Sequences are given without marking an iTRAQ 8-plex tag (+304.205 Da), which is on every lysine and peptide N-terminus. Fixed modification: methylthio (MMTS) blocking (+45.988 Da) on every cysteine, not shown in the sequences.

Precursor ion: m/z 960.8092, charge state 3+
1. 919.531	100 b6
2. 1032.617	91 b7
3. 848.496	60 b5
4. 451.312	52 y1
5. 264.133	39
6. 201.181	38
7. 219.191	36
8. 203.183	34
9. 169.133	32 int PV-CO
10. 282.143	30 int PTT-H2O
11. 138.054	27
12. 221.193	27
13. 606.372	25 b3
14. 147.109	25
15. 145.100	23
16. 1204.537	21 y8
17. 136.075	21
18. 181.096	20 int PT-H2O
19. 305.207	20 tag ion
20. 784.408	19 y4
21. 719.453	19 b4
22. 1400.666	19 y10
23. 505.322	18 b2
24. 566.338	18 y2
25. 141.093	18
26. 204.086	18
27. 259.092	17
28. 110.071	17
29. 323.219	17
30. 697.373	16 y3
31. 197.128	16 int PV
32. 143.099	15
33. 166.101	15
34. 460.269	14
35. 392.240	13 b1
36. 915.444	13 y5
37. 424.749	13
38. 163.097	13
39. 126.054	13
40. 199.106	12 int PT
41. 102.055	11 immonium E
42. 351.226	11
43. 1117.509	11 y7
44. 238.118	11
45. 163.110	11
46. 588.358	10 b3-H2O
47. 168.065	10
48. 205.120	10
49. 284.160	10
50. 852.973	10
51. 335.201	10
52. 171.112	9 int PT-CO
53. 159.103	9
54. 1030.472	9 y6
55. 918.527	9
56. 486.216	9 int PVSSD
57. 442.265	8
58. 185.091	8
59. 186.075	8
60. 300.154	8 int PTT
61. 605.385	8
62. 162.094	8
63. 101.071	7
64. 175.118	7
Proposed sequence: SLTLEALPTTCPVSSDMSMDK
Conf.: very high, 99%
Modified residues: only the fixed ones; Monoisotopic mass: 2879.4250 Da; Bond coverage: 16 of 20; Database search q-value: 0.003; Measured neutral mass: 2879.406 Da; Peptide ends: one end was not made by the enzyme

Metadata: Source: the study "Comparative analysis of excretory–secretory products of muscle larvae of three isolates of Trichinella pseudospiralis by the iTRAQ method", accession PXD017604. The sample analysed here came from Trichinella pseudospiralis. Sample conditions: material: excretory-secretory products of muscle larvae; time: muscle larva stage; isolates mixed: USA, Australia, Russia (2 channels each). Proteins were subjected to digestion with trypsin. MS instrument: Q Exactive.